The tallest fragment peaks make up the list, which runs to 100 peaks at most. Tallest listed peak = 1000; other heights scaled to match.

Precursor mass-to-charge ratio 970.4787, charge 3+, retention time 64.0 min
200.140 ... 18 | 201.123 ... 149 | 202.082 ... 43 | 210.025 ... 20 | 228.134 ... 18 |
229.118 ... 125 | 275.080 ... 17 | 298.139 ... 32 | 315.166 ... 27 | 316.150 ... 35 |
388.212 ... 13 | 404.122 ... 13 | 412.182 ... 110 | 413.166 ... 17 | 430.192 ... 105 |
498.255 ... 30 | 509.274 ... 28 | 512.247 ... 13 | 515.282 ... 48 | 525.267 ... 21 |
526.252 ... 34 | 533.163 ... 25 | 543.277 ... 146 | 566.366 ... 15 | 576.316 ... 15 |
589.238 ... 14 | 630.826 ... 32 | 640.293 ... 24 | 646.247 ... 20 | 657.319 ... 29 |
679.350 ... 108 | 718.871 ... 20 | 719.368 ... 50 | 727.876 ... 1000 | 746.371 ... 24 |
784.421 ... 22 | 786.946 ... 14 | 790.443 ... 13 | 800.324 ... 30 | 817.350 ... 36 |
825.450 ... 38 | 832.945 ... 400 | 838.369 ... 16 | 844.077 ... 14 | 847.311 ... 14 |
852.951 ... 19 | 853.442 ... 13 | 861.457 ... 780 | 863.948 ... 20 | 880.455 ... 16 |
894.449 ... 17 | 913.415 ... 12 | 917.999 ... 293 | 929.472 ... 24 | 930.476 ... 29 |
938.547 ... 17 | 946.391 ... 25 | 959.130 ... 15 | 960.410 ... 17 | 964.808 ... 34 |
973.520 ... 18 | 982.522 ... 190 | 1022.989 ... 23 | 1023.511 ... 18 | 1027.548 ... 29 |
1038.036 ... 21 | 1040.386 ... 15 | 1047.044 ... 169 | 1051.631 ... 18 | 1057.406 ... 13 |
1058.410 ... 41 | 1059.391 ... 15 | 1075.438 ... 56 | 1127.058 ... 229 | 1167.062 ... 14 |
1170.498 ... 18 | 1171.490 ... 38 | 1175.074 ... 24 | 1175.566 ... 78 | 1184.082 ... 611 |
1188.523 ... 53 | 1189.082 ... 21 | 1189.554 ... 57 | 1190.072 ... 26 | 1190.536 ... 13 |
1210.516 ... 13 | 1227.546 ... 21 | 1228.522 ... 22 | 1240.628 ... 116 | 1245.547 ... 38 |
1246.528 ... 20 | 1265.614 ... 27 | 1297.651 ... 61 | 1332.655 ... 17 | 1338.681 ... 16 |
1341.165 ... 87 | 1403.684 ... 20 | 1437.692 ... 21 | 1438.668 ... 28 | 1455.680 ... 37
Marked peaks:
mz,ion
200.140,int NI-CO
201.123,a2
202.082,int SN
228.134,int NI
229.118,b2
275.080,int NC[+57.0215]
298.139,b3-H2O
315.166,int LSN
316.150,b3
388.212,y7++
404.122,int NC[+57.0215]E
412.182,b4-H2O
413.166,b4-NH3
430.192,b4
509.274,y9++
515.282,a5
525.267,b5-H2O
526.252,b5-NH3
533.163,int NC[+57.0215]EE
543.277,b5
630.826,y11++
640.293,b6-NH3
657.319,b6
679.350,y12++
718.871,y13-H2O++
719.368,y13-NH3++
727.876,y13++
784.421,y14++
800.324,b7-NH3
817.350,b7
832.945,y15++
852.951,y16-NH3++
861.457,y16++
917.999,y17++
946.391,b8
964.808,parent-NH3+++
973.520,y18-H2O++
982.522,y18++
1038.036,y19-H2O++
1047.044,y19++
1058.410,b9-NH3
1075.438,b9
1127.058,y20++
1170.498,b10-H2O
1171.490,b10-NH3
1175.074,y21-H2O++
1175.566,y21-NH3++
1184.082,y21++
1188.523,b10
1228.522,b11-NH3
1240.628,y22++
1245.547,b11
1297.651,y23++
1332.655,y24-NH3++
1341.165,y24++
1438.668,b13-NH3
1455.680,b13
Proposed sequence: DLSNINC[+57.0215]EELGPLPPGWEIRNTATGR - secure
Modifications: carbamidomethylation on C7
Chemical formula: C124H197N37O42S
Calculated mass: 2908.4138 Da
Matched intensity: 87%
Bond coverage: 16 of 25
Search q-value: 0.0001
Protein: E3 ubiquitin-protein ligase SMURF2 (SMURF2, Q9HAU4)
Residues: 287-312
Protein's organism: Homo sapiens
Precursor neutral mass: 2908.414 Da
Order taken from the database: D1-L2, G16-W17, E18-I19, R20-R26

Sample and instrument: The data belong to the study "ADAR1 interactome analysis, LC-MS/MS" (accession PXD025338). Biological source: Homo sapiens. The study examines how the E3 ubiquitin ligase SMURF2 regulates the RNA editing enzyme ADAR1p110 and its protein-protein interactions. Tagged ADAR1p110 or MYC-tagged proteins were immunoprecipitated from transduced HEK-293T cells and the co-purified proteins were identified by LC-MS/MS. Sample conditions: strain: HEK-293T; material: cells. The proteins underwent trypsin digestion. These are HCD spectra acquired on Q Exactive.